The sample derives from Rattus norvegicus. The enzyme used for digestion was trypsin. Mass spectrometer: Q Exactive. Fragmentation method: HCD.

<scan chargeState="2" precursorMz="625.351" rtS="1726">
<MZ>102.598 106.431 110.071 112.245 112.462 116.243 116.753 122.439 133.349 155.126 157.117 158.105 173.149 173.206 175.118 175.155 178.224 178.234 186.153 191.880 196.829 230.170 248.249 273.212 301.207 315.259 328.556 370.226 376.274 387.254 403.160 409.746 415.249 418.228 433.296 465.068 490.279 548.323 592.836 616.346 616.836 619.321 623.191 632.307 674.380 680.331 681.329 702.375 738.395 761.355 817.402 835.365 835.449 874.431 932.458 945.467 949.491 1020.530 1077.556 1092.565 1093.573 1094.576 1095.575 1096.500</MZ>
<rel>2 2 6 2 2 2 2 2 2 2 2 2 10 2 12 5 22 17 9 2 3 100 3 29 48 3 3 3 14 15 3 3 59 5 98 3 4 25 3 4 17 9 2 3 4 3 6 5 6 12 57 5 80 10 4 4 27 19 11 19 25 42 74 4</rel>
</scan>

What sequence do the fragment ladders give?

The precursor at m/z 625.351, charge 2+, has a neutral mass of 1248.687 Da.

Beginning at water plus a proton (19.018), read the y ions from the C-terminus:
y1 376.274: +357.256 = K(+229.16)
y2 433.296: +57.022 = G
y3 548.323: +115.027 = D
y4 738.395: +190.072 = W(+3.99)
y5 835.449: +97.054 = P
y6 949.491: +114.042 = N
Step from the last y ion to MH+: 300.20 = A with the terminal +229.16

From a start of one proton (1.007), the b ions read from the N-terminal end:
b1 301.207: +300.200 = A with the terminal +229.16
b2 415.249: +114.042 = N
b4 702.375: +287.126 = possibly M + R, or T + W
b5 817.402: +115.027 = D
b6 874.431: +57.029 = G
What remains between the final b ion and the whole peptide (MH+, less water)? 357.25 = K(+229.16)

The matched peptide is (tmt)-ANPW(kyn)DGK(tmt), calculated mass 1248.687 Da.

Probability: 0.90
Fragment matches: 230.170 -> intact tag, 433.296 -> y_2, 835.449 -> y_5, 415.249 -> b_2, 817.402 -> b_5, 301.207 -> b_1, 273.212 -> a_1, 949.491 -> y_6, 548.323 -> y_3, 616.836 -> parent-NH3++, 387.254 -> a_2, 376.274 -> y_1, 874.431 -> b_6, 738.395 -> y_4, 702.375 -> b_4, 418.228 -> y_5++, 674.380 -> a_4, 932.458 -> y_6-NH3, 616.346 -> parent-H2O++, 403.160 -> PW(kyn)D internal